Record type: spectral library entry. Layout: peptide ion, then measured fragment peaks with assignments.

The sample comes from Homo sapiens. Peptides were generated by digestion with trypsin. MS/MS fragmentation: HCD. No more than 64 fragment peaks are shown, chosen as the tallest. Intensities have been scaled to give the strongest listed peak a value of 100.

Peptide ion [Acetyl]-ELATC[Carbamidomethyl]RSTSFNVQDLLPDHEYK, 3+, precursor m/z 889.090
120.081	29% "F immonium"
147.113	9% "y1"
222.656	5%
240.337	6%
244.095	13% "internal QD"
249.123	5%
257.150	34% "a2"
267.135	12% "b2-H2O"
285.144	29% "b2"
310.181	8% "y2"
315.565	6%
320.037	5%
343.162	8% "internal VQD"
356.184	13% "b3"
357.180	6% "internal QDL"
394.685	9% "y6++"
477.724	5%
479.193	10% "internal PDHE"
515.738	12% "b9-H2O++"
576.283	14% "y4"
589.273	9% "b10-H2O++"
592.154	9%
620.793	8% "y10-NH3++"
629.319	10% "y10++"
642.255	12% "internal PDHEY"
643.243	5%
655.294	19% "b11++"
691.319	5%
704.833	14% "b12++"
768.875	7%
788.357	100% "y6"
790.377	9%
826.377	11% "b14++"
826.893	8%
867.053	7%
883.434	14% "y7-H2O"
886.557	5%
901.442	38% "y7"
902.459	16%
954.428	8%
955.421	9%
961.456	13% "b8"
1014.537	16% "y8"
1048.480	22% "b9"
1105.531	8% "b19-NH3++"
1129.554	47% "y9"
1156.056	15%
1191.087	14%
1191.568	21%
1195.528	28% "b10"
1196.554	15%
1197.130	6%
1240.602	16% "y10-NH3"
1257.600	28% "y10"
1258.622	17%
1309.579	38% "b11"
1339.581	6%
1356.696	11% "y11"
1408.646	28% "b12"
1409.677	15%
1510.395	5%
1651.763	5% "b14"
1849.375	5%
1878.971	8%
Estimated probability: 99%